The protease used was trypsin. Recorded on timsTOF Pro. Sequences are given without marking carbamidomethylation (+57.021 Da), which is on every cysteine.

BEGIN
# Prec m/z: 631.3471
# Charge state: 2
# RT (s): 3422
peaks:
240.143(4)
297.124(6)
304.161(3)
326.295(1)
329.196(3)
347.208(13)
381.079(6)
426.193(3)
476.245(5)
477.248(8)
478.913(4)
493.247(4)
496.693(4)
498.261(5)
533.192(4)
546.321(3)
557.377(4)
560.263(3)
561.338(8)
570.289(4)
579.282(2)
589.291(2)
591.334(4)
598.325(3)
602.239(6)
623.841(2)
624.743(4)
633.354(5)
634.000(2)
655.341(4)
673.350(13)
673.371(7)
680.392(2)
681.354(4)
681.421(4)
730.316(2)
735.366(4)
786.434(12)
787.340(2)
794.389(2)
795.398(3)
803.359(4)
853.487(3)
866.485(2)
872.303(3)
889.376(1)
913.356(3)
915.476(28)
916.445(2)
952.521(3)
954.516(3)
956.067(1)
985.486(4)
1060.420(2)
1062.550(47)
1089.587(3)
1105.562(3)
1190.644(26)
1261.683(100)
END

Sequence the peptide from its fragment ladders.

Precursor m/z 631.3471, charge 2+, neutral mass 1260.680 Da.

y ladder (C-terminus first), start = water + proton (19.018):
y 560.263: +541.245 = a stretch of undetermined residues
y 673.350: +113.087 = L/I
y 786.434: +113.084 = L/I
y 915.476: +129.042 = E
y 1062.550: +147.074 = F
y 1190.644: +128.094 = K
Step from the last y ion to MH+: 71.04 = A

The b ions, taken from the N-terminus, build up from a proton (1.007):
b 347.208: +346.201 = a stretch of undetermined residues
b 476.245: +129.037 = E
b 952.521: +476.276 = a stretch of undetermined residues
Last b ion to whole peptide (MH+, less water): 291.16 = possibly K + Y

Between the cleavages of b 952.521 and y 560.263, by the precursor mass: 250.09 = possibly S + Y

Reading, N- to C-terminus: AKFELL<gap 250.09><gap 291.16> (unresolved stretches are given as masses). L = Leu or Ile.

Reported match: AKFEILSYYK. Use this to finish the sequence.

SY accounts for the 250.09 gap (calc. 250.095).
YK accounts for the 291.16 gap (calc. 291.158).
Its calculated mass is 1260.675 Da, and the precursor gives 1260.680.

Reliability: confident
Peak identities: 329.196 b3-H2O+, 347.208 b3+, 476.245 b4+, 560.263 y4+, 655.341 y5-H2O+, 673.350 y5+, 786.434 y6+, 915.476 y7+, 952.521 b8+, 1062.550 y8+, 1190.644 y9+, 1261.683 prec+